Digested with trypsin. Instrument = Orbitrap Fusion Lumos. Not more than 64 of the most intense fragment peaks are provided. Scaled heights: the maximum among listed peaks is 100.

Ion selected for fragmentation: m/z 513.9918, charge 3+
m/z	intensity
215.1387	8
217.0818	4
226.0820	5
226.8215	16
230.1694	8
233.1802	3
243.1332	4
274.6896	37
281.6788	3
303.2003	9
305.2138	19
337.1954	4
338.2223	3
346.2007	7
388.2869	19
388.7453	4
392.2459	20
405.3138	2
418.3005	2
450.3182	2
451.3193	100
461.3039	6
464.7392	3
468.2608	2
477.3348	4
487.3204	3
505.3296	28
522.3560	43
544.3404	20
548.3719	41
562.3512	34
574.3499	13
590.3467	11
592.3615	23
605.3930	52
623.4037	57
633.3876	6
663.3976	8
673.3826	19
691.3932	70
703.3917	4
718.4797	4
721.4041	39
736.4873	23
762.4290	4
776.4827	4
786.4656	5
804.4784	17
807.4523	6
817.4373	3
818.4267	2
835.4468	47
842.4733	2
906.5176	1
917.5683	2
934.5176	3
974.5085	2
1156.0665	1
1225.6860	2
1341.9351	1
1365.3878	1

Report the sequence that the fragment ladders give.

A precursor at m/z 513.9918 with charge 3+ means a neutral mass of 1538.954 Da.

Stepping through the y ions from the C-terminus, beginning from water plus a proton (19.018):
y1 451.3193: +432.3015 = K(+304.21)
y2 522.3560: +71.0367 = A
y3 623.4037: +101.0477 = T
y4 736.4873: +113.0836 = L/I
Delta mass, final y ion to intact peptide (MH+): 803.47 = a gap that this step does not resolve

In the b series, reading runs from the N-terminus and begins at a proton (1.007):
b2 562.3512: +561.3439 = a gap that may be E + K(+304.21) (this step gives no order)
b3 691.3932: +129.0420 = E
b4 804.4784: +113.0852 = L/I
b5 917.5683: +113.0899 = L/I
Whole peptide (MH+, less water) minus the last b ion: 604.38 = a gap that this step does not resolve

What the steps support is <561.3439>ELLTAK(tmtpro); they leave the rest open. Each L may be isoleucine.

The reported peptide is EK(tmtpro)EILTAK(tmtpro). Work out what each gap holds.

- EK(tmtpro): calculated 561.345, observed 561.3439
Calculated mass 1538.953 Da; observed 1538.954 Da.

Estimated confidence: 99%
Explained peaks: 215.1387 int. LT, 243.1332 int. EI, 281.6788 b2(2+), 303.2003 y3-H2O(2+), 305.2138 intact tag, 337.1954 b3-H2O(2+), 346.2007 b3(2+), 451.3193 y1, 505.3296 y2-NH3, 522.3560 y2, 544.3404 b2-H2O, 562.3512 b2, 605.3930 y3-H2O, 623.4037 y3, 663.3976 a3, 673.3826 b3-H2O, 691.3932 b3, 718.4797 y4-H2O, 736.4873 y4, 776.4827 a4, 786.4656 b4-H2O, 804.4784 b4, 917.5683 b5